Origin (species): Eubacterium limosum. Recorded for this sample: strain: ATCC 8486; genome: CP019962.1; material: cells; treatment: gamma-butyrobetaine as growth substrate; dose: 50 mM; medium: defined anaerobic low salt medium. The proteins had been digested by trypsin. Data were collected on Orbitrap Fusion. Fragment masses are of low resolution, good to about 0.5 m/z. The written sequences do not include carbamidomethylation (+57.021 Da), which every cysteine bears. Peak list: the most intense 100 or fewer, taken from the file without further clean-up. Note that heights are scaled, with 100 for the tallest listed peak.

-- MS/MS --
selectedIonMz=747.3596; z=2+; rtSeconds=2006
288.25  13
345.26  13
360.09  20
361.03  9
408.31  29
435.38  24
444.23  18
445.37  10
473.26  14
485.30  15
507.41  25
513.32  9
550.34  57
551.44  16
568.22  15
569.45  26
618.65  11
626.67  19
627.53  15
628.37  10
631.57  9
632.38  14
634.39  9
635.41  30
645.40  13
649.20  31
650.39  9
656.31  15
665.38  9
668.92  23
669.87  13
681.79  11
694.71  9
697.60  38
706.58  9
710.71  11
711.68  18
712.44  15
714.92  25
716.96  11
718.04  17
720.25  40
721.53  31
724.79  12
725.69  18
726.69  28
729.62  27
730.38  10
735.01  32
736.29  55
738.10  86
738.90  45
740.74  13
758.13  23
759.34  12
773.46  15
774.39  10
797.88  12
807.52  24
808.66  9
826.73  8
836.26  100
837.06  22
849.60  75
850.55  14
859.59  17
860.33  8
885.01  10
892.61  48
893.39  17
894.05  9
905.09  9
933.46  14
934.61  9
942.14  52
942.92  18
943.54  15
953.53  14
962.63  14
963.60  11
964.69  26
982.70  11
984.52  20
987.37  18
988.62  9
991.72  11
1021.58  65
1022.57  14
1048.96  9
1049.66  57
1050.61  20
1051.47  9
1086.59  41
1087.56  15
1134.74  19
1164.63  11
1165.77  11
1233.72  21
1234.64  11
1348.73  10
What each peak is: parent-H2O++ 738.10 | y7+ 849.60 | y9+ 1021.58 | y6+ 736.29 | b10+ 1086.59 | y5+ 635.41 | y3+ 408.31 | y8+ 964.69 | y4+ 507.41 | b11+ 1233.72 | b3+ 360.09 | y10+ 1134.74 | b10+ M+1 1087.56 | y9+ M+1 1022.57 | y7+ M+1 850.55 | y11++ 632.38 | b4+ 473.26 | b6+ 645.40 | b11+ M+1 1234.64
Ranked matches:
1. DDEIGDLTQVFNK 99%
Residues whose order the peaks leave open: N12-K13